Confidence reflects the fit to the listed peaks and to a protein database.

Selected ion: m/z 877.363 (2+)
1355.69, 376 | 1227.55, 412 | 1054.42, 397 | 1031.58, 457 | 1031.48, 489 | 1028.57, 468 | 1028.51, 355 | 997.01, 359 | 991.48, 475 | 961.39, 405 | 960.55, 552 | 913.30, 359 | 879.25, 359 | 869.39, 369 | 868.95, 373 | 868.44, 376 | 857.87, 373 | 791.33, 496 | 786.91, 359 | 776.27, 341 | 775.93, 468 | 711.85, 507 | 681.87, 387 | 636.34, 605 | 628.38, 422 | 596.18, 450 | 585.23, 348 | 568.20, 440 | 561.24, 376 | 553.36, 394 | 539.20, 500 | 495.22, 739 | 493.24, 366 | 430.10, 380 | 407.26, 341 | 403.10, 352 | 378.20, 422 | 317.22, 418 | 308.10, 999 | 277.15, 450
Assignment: FC[Carbamidomethyl]MQC[Carbamidomethyl]WSEYLTTK (0.60) / something unlisted (0.40)
Peak identities:
1355.69, 376 n/a | 1227.55, 412 n/a | 1054.42, 397 n/a | 1031.58, 457 n/a | 1031.48, 489 n/a | 1028.57, 468 n/a | 1028.51, 355 n/a | 997.01, 359 n/a | 991.48, 475 n/a | 961.39, 405 n/a | 960.55, 552 n/a | 913.30, 359 b6+ | 879.25, 359 n/a | 869.39, 369 n/a | 868.95, 373 n/a | 868.44, 376 n/a | 857.87, 373 n/a | 791.33, 496 n/a | 786.91, 359 n/a | 776.27, 341 n/a | 775.93, 468 n/a | 711.85, 507 n/a | 681.87, 387 n/a | 636.34, 605 n/a | 628.38, 422 n/a | 596.18, 450 n/a | 585.23, 348 n/a | 568.20, 440 n/a | 561.24, 376 n/a | 553.36, 394 n/a | 539.20, 500 n/a | 495.22, 739 n/a | 493.24, 366 n/a | 430.10, 380 n/a | 407.26, 341 n/a | 403.10, 352 n/a | 378.20, 422 n/a | 317.22, 418 n/a | 308.10, 999 b2+ | 277.15, 450 n/a

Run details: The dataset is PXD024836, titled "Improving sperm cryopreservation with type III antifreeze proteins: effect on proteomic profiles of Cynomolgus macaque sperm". The sample: organism: Macaca fascicularis; material: sperm. Digestion: trypsin. The mass spectrometer used for acquisition was timsTOF Pro.